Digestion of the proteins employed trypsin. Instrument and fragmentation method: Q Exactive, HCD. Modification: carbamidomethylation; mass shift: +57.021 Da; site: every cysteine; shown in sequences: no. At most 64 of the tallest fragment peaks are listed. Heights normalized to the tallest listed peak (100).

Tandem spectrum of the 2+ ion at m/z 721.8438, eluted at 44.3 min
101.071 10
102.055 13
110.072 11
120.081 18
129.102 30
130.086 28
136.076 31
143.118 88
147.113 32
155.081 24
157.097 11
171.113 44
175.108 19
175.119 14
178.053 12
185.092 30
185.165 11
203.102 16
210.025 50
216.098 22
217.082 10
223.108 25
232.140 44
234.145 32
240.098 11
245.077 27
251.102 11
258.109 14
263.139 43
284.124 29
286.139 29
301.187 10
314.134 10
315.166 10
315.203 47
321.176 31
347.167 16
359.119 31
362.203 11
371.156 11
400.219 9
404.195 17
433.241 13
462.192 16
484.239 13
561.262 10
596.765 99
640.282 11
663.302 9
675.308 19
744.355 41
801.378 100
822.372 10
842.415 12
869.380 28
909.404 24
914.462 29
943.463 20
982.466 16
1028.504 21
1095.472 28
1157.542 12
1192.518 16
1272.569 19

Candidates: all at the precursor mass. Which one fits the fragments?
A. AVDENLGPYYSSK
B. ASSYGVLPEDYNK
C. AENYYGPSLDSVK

Option: A; peptide: AVDENLGPYYSSK. Matched b and y ion counts: 12 for A, 1 for B and 1 for C.

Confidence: 0.99
Peak assignments: y7 = 801.38, a2 = 143.12, b2 = 171.11, y6 = 744.36, y2 = 234.15, y1 = 147.11, Y immonium = 136.08, int DEN = 359.12, y3 = 321.18, y1-H2O = 129.10, y8 = 914.46, b3 = 286.14, y1-NH3 = 130.09, y9 = 1028.50, y11 = 1272.57, b11-NH3 = 1192.52, y4 = 484.24, E immonium = 102.06, y10 = 1157.54
Likely also present: YSPGESFNVDDGR/2 at m/z 721.81, with y1 = 175.12, y2 = 232.14, b2 = 251.10, y3 = 347.17, y4 = 462.19, y5 = 561.26, y6 = 675.31, y7 = 822.37, y8 = 909.40, y10 = 1095.47